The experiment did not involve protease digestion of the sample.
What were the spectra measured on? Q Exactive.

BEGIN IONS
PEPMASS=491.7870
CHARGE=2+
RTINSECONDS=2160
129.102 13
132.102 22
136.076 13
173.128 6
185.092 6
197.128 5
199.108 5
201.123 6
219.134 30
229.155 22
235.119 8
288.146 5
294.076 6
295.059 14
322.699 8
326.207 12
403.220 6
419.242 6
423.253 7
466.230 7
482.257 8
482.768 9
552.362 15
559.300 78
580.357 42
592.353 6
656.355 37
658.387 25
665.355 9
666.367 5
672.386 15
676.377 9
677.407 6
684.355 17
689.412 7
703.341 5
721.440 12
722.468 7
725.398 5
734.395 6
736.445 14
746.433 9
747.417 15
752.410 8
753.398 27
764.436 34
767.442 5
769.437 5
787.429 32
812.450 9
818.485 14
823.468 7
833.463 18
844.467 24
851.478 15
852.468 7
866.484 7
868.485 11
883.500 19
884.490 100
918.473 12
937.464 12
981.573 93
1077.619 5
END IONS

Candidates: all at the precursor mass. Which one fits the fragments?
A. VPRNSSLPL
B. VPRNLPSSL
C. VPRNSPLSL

B = VPRNLPSSL. How many b and y ions match? 5 for A, 9 for B and 6 for C.

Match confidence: confident, 99%
Matched peaks: 132.102 -> y1 +L, 219.134 -> y2 +S, 403.220 -> y4 +PS, 883.500 -> y8, 197.128 -> b2 +VP, 580.357 -> b5 +RNL, 677.407 -> b6 +P, 764.436 -> b7 +S, 851.478 -> b8 +S, 201.123 -> y2-H2O, 746.433 -> b7-H2O, 747.417 -> b7-NH3, 833.463 -> b8-H2O, 552.362 -> a5, 736.445 -> a7